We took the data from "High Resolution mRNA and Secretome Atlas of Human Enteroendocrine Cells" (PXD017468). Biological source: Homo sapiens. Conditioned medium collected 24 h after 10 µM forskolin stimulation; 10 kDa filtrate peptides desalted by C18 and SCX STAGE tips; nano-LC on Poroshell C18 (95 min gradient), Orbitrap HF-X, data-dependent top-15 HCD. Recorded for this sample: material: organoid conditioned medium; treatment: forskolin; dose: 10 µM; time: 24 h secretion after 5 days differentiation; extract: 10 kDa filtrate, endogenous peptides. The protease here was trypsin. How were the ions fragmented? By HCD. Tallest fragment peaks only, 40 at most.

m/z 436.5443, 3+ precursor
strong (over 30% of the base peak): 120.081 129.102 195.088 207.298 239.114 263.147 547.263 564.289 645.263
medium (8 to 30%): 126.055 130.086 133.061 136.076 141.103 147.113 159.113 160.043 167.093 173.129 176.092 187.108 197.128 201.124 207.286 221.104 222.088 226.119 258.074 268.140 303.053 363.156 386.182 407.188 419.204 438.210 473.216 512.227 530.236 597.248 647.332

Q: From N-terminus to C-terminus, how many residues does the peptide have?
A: Length: 11 residues.

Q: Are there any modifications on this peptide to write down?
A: No, there is none to report.

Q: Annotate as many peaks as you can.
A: 133.061 (y1) | 564.289 (y4) | 239.114 (b2) | 386.182 (b3) | 473.216 (b4) | 530.236 (b5) | 645.263 (b6) | 419.204 (y3-NH3) | 547.263 (y4-NH3) | 221.104 (b2-H2O) | 512.227 (b5-H2O) | 120.081 (Imm-F)

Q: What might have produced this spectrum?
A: THFSGDVQRFN 0.99

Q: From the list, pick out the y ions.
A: y1 and y4.

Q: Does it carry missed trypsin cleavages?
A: Missed sites: 1, after R9.

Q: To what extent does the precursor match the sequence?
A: The calculated m/z equals 436.5424; accordingly, the error equals +4.3 ppm.